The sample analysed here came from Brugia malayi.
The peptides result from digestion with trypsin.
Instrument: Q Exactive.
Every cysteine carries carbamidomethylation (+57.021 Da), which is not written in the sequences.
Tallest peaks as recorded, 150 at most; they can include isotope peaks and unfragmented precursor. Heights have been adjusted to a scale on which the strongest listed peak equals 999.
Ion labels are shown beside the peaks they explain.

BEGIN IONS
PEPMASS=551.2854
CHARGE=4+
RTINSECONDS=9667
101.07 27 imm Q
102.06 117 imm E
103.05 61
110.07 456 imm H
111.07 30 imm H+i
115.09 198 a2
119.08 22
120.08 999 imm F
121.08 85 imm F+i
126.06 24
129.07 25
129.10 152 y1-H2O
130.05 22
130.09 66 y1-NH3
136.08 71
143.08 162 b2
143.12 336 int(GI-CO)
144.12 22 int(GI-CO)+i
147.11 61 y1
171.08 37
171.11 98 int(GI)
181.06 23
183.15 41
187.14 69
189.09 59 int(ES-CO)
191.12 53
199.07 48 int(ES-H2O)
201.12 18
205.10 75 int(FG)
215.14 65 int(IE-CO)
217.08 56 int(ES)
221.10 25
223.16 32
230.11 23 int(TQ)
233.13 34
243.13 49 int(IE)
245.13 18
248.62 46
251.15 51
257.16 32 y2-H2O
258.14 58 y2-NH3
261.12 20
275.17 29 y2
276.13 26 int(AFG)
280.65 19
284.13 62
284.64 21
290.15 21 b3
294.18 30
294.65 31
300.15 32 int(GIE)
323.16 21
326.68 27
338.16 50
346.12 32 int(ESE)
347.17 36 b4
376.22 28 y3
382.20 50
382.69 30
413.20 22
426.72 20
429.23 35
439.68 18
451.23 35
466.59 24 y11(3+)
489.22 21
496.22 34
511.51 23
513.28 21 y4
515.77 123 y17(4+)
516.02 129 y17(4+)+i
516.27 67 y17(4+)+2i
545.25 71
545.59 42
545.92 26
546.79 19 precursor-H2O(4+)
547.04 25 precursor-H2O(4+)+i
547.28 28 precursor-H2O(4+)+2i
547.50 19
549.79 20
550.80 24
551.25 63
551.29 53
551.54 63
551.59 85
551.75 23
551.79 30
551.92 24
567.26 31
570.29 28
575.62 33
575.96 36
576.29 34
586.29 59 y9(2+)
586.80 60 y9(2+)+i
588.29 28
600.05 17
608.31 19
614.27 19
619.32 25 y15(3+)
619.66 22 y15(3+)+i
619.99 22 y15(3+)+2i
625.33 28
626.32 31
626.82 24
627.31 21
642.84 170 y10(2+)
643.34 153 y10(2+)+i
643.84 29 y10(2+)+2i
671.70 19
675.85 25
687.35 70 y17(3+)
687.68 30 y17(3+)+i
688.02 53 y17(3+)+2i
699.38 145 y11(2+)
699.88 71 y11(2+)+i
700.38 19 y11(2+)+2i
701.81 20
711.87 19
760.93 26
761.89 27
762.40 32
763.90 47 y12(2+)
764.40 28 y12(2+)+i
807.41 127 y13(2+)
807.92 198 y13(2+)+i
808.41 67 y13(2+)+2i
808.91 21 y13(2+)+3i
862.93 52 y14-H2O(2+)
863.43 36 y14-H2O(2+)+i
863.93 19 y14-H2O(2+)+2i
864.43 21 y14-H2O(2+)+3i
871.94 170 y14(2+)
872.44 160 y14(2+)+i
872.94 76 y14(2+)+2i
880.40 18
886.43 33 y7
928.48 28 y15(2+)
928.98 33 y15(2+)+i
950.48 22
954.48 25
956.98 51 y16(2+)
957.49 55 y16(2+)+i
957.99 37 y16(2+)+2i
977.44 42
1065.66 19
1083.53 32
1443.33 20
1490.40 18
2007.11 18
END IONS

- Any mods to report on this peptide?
  No, nothing to report.

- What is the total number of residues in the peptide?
  It contains 19 residues.

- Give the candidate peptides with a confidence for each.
  1) AAFGIESEIIERPEFHTQK, 99%